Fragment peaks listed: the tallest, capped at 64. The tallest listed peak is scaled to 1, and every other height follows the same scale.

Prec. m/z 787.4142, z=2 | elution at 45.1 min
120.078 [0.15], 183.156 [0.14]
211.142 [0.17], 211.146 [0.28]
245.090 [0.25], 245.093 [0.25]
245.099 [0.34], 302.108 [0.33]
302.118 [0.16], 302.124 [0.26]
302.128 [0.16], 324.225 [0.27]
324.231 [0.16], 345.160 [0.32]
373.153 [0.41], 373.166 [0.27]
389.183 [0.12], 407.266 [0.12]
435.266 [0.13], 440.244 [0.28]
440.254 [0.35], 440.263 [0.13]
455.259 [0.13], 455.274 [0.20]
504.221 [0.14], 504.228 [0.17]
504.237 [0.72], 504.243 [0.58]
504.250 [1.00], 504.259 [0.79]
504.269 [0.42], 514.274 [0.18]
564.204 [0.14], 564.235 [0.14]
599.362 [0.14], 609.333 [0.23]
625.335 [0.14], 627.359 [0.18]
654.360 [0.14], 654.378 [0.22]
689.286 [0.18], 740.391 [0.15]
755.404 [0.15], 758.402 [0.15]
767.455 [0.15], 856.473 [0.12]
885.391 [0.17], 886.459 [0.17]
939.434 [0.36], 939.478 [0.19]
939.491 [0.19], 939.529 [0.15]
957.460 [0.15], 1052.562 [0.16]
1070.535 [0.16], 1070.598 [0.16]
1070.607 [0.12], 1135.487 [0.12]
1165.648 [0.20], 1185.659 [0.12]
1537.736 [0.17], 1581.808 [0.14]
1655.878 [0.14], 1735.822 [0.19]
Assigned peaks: 504.25 is y5; 514.27 is b5; 627.36 is b6; 758.40 is b7; 886.46 is b8; 389.18 is y4-H2O; 440.25 is y5-CH4SO; 740.39 is b7-H2O; 939.48 is b9-H2O; 1052.56 is b10-H2O; 599.36 is a6
Interpretation: MATPLLMQALPM[Oxidation]GAL
Probability correct: 90%
Mods: oxidation on M12; Error: +3.9 ppm; Share of listed intensity explained: 19%; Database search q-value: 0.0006; Protein: HLA class II histocompatibility antigen gamma chain (CD74, P04233); Protein positions: 109-123; Organism: Homo sapiens; Neutral mass: 1572.814 Da; Stretches of unproven order: M1-L5, A9-L10, P11-L15

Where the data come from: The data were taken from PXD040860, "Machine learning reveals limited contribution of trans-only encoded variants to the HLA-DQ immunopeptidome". The sample was sourced from Homo sapiens. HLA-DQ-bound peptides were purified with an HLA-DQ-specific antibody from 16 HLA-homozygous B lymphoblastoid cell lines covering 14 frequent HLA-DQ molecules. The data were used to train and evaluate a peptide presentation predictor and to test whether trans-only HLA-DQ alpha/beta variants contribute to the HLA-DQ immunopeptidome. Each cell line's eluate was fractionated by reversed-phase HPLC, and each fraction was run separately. Was there a digestion step? No, the peptides were measured without protease treatment. Which instrument? TripleTOF 5600.